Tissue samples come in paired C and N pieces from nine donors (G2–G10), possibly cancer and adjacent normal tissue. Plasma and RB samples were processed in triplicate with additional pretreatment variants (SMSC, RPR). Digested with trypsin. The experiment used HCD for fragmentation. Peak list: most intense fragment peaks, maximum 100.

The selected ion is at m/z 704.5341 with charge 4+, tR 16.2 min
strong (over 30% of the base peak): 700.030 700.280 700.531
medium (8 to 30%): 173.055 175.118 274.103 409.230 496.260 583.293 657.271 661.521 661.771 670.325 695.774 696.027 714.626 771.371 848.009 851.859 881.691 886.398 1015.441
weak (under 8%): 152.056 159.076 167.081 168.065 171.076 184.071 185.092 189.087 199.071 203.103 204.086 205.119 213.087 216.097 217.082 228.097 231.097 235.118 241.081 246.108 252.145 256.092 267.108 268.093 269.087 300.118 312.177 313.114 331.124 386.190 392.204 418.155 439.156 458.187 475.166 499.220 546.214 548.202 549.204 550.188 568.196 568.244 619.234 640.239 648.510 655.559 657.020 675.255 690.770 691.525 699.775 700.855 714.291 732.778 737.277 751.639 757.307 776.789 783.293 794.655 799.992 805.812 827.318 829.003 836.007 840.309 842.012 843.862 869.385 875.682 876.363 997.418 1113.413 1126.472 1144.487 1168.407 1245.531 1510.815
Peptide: GDTGSQEGDHEPSGSETEEDTSSSPHR [very high, 99%]
Mods: none | Chemical formula: C108H163N35O54 | Mass error: -0.4 ppm | Explained intensity: 81% | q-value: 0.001 | Termini: one end was not made by the enzyme
Peak labels: 159.076 is int TG, 167.081 is int PS-H2O, 171.076 is int TS-H2O, 173.055 is b2, 175.118 is y1, 185.092 is int PS, 189.087 is int TS, 199.071 is int DT-H2O, 203.103 is int ET-CO, 205.119 is y3(2+), 213.087 is int ET-H2O, 216.097 is int SQ, 217.082 is int DT, 231.097 is int ET, 235.118 is int PH, 246.108 is a3, 256.092 is b3-H2O, 267.108 is int HE, 274.103 is b3, 312.177 is y2, 313.114 is b4-H2O, 331.124 is b4, 386.190 is y7(2+), 392.204 is y3-NH3, 409.230 is y3, 418.155 is b5, 439.156 is int EGDH, 458.187 is int PSGSE, 475.166 is int TEED, 496.260 is y4, 499.220 is y9-H2O(2+), 546.214 is b6, 548.202 is b11-H2O(2+), 568.244 is y16(3+), 583.293 is y5, 640.239 is b13-H2O(2+), 661.521 is y25(4+), 661.771 is y25(4+)+i, 670.325 is y6, 675.255 is b7, 700.030 is precursor-H2O(4+), 700.280 is precursor-NH3(4+), 700.531 is precursor-NH3(4+)+i, 714.291 is y20(3+), 757.307 is y21(3+), 771.371 is y7, 776.789 is b16-H2O(2+), 799.992 is y22(3+), 827.318 is b17-H2O(2+), 829.003 is y23(3+), 848.009 is y24(3+), 851.859 is y16(2+), 881.691 is y25(3+), 886.398 is y8, 1015.441 is y9, 1113.413 is b11, 1126.472 is y10-H2O, 1144.487 is y10, 1245.531 is y11